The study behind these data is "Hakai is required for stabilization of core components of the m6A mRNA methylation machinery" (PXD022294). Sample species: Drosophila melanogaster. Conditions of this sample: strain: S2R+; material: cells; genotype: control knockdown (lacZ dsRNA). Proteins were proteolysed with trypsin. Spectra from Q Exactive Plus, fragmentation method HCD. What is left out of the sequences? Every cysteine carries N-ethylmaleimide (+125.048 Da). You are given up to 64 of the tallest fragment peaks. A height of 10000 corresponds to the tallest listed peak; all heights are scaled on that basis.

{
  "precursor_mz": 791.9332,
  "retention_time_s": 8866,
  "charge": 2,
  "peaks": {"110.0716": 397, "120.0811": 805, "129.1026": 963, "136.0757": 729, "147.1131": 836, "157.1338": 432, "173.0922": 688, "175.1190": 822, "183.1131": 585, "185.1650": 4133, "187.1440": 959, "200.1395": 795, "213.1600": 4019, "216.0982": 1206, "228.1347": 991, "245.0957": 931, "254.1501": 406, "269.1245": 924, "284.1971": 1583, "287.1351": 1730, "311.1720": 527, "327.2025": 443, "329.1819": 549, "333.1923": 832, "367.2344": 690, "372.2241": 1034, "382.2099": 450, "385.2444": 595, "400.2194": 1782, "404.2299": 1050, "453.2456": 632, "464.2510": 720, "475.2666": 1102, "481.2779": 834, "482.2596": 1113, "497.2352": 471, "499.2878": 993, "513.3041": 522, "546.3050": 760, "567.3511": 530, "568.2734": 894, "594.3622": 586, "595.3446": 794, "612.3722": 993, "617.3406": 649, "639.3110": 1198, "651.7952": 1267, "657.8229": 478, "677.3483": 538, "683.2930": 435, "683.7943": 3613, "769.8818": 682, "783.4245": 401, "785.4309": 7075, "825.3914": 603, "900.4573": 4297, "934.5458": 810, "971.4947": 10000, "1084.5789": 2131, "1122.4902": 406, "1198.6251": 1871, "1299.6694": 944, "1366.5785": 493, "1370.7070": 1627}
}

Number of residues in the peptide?
A total of 16 residues.

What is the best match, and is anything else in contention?
LVATNIADPAAAAAWK
Assignment confidence: 0.99
Next best: none found

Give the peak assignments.
129.1026 [y(1)-H2O]; 147.1131 [y(1)]; 173.0922 [int(AT)]; 185.1650 [a(2)]; 200.1395 [int(NI-CO)]; 213.1600 [b(2)]; 216.0982 [int(TN)]; 228.1347 [int(NI)]; 269.1245 [int(ATN-H2O)]; 284.1971 [b(3)]; 287.1351 [int(ATN)]; 311.1720 [int(PAAA)]; 329.1819 [int(TNI)]; 333.1923 [y(2)]; 367.2344 [b(4)-H2O]; 382.2099 [int(PAAAA)]; 385.2444 [b(4)]; 400.2194 [int(ATNI)]; 404.2299 [y(3)]; 453.2456 [int(PAAAAA)]; 475.2666 [y(4)]; 481.2779 [b(5)-H2O]; 482.2596 [b(5)-NH3]; 499.2878 [b(5)]; 546.3050 [y(5)]; 594.3622 [b(6)-H2O]; 595.3446 [b(6)-NH3]; 612.3722 [b(6)]; 617.3406 [y(6)]; 677.3483 [y(14)-NH3 2+]; 783.4245 [prec-NH3 2+]; 785.4309 [y(8)]; 900.4573 [y(9)]; 971.4947 [y(10)]; 1084.5789 [y(11)]; 1198.6251 [y(12)]; 1299.6694 [y(13)]; 1370.7070 [y(14)]

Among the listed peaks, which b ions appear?
b2, b3, b4, b5 and b6.

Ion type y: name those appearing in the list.
y1, y2, y3, y4, y5, y6, y8, y9, y10, y11, y12, y13 and y14.

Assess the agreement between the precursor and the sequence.
Referenced to the computed m/z of 791.9330, the error is +0.2 ppm.

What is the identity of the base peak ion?
At m/z 971.4947 the ion is y(10), which denotes the last 10 residues (ADPAAAAAWK), charge 1+.